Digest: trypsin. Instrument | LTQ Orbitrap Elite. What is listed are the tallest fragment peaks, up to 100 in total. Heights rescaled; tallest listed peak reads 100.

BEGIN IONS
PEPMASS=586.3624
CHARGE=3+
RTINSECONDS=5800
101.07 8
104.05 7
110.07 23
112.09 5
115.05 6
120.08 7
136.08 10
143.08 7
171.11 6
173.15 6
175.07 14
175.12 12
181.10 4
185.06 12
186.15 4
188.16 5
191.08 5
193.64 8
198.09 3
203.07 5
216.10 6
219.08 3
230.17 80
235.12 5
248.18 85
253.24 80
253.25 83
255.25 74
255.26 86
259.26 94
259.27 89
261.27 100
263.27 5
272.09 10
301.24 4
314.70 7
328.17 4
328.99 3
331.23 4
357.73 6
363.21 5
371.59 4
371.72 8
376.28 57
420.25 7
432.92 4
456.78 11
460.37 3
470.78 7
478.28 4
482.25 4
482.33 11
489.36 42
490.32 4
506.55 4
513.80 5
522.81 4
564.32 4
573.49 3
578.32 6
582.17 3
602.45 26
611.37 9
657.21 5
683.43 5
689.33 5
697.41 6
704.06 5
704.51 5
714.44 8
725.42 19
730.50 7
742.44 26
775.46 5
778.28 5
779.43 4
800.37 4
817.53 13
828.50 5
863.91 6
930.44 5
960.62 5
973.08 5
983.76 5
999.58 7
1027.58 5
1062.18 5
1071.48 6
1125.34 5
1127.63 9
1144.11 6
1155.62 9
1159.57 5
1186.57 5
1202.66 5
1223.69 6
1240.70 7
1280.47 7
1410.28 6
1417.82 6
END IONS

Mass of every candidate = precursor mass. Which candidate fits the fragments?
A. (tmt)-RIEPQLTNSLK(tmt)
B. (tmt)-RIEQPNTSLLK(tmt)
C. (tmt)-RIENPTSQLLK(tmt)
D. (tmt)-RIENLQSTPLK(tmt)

Which one? C, (tmt)-RIENPTSQLLK(tmt). Match counts for b and y ions: 4 for A, 7 for B, 14 for C and 6 for D.

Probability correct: 99%
Ion assignments:
imm(Q): 101.07
imm(R-NH3): 112.09
b1^2: 193.64
whole tag: 230.17
b3^2: 314.70
b4-NH3^2: 363.21
b4^2: 371.72
y1: 376.28
b5^2: 420.25
b6^2: 470.78
b2-NH3: 482.33
y2: 489.36
b8^2: 578.32
y3: 602.45
b3-NH3: 611.37
a4: 714.44
b4-NH3: 725.42
y4: 730.50
b4: 742.44
y5: 817.53
a7: 999.58
b7: 1027.58
b8: 1155.62
y9-H2O: 1240.70